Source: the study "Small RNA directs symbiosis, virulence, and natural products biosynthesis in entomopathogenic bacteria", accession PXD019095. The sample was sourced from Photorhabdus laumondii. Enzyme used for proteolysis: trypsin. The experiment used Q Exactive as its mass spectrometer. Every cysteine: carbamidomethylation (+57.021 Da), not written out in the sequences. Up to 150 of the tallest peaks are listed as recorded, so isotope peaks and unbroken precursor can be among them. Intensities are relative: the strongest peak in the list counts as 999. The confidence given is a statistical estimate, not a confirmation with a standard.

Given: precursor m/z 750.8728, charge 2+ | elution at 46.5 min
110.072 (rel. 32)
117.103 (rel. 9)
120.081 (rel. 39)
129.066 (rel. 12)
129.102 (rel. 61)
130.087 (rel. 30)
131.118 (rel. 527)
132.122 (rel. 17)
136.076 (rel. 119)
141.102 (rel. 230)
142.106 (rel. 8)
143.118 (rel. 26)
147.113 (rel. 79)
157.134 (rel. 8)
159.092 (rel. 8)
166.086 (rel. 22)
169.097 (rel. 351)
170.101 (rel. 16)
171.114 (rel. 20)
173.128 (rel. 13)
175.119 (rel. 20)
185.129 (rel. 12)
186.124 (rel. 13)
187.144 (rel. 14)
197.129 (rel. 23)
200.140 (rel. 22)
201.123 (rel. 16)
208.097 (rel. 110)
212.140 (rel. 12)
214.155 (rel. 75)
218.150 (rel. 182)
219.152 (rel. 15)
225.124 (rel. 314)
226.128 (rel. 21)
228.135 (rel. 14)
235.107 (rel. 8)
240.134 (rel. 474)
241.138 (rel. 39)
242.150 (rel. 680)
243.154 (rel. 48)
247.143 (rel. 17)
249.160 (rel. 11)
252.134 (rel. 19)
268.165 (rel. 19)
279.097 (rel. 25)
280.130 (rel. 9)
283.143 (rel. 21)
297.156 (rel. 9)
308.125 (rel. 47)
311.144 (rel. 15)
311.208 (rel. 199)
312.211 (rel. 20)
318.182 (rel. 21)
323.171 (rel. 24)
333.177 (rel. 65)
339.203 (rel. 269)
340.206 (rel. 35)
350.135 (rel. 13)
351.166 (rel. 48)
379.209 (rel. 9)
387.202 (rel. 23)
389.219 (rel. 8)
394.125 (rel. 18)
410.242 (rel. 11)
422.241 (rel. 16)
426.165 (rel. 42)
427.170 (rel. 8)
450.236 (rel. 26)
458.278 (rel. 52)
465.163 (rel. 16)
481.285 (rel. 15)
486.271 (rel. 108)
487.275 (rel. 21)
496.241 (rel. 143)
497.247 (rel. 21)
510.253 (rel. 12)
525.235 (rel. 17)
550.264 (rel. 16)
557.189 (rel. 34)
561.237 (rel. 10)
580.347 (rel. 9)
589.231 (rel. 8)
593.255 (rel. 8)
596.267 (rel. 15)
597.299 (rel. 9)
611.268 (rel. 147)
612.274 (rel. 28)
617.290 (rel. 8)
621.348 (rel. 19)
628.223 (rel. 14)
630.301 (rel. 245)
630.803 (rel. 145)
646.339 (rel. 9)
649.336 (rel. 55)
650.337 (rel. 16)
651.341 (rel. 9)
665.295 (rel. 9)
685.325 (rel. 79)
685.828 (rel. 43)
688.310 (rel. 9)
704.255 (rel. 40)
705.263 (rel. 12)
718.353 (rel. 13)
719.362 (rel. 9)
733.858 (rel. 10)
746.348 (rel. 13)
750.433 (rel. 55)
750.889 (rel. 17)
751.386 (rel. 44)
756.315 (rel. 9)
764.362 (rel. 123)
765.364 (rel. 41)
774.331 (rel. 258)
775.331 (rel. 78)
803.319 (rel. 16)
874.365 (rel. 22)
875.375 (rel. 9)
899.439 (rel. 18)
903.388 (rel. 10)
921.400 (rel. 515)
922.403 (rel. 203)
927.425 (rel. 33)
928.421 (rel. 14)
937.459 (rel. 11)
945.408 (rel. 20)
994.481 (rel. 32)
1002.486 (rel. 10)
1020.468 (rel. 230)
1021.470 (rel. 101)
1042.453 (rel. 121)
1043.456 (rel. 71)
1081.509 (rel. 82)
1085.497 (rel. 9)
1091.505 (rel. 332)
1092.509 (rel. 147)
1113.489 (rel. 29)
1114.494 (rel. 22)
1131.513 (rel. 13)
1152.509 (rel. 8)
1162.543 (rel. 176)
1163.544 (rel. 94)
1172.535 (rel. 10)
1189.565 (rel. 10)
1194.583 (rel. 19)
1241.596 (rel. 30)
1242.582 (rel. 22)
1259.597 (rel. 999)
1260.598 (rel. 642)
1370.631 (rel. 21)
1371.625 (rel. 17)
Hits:
  IQPAAVFYDYDAK (confidence 0.99)
Mods: none; Molecular formula: C71H101N15O21; Precursor mass error: +0.9 ppm; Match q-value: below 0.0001; Protein: D-alanine--D-alanine ligase (ddl, Q7N149); Protein positions: 203-215; Species: Photorhabdus laumondii; Measured neutral mass: 1499.731 Da
Peak assignments: 147.113 (y1+) | 218.150 (y2+) | 333.177 (y3+) | 496.241 (y4+) | 611.268 (y5+) | 774.331 (y6+) | 921.400 (y7+) | 1020.468 (y8+) | 1091.505 (y9+) | 1162.543 (y10+) | 1259.597 (y11+) | 630.301 (y11++) | 242.150 (b2+) | 339.203 (b3+) | 410.242 (b4+) | 580.347 (b6+) | 129.102 (y1-H2O+) | 130.087 (y1-NH3+) | 200.140 (y2-H2O+) | 201.123 (y2-NH3+) | 593.255 (y5-H2O+) | 756.315 (y6-H2O+) | 903.388 (y7-H2O+) | 1241.596 (y11-H2O+) | 1370.631 (y12-NH3+) | 685.325 (y12-H2O++) | 225.124 (b2-NH3+) | 214.155 (a2+) | 311.208 (a3+) | 141.102 (int. PA-CO) | 143.118 (int. AV-CO) | 169.097 (int. PA) | 171.114 (int. AV) | 219.152 (int. VF-CO) | 240.134 (int. PAA) | 247.143 (int. VF) | 279.097 (int. YD) | 283.143 (int. FY-CO) | 297.156 (int. QPA) | 311.144 (int. FY) | 318.182 (int. AVF) | 350.135 (int. YDA) | 389.219 (int. AAVF) | 394.125 (int. DYD) | 426.165 (int. FYD) | 465.163 (int. DYDA) | 486.271 (int. PAAVF) | 525.235 (int. VFYD) | 557.189 (int. YDYD) | 589.231 (int. FYDY) | 649.336 (int. PAAVFY) | 120.081 (imm. F) | 136.076 (imm. Y) | 142.106 (int. PA-CO 13C) | 170.101 (int. PA 13C) | 226.128 (b2-NH3+ 13C) | 241.138 (int. PAA 13C) | 243.154 (b2+ 13C) | 312.211 (a3+ 13C) | 340.206 (b3+ 13C) | 427.170 (int. FYD 13C) | 487.275 (int. PAAVF 13C) | 497.247 (y4+ 13C) | 612.274 (y5+ 13C) | 630.803 (y11++ 13C) | 650.337 (int. PAAVFY 13C) | 651.341 (int. PAAVFY 13C2) | 685.828 (y12-H2O++ 13C) | 775.331 (y6+ 13C) | 922.403 (y7+ 13C) | 1021.470 (y8+ 13C) | 1092.509 (y9+ 13C) | 1163.544 (y10+ 13C) | 1242.582 (y11-H2O+ 13C) | 1260.598 (y11+ 13C) | 1371.625 (y12-NH3+ 13C)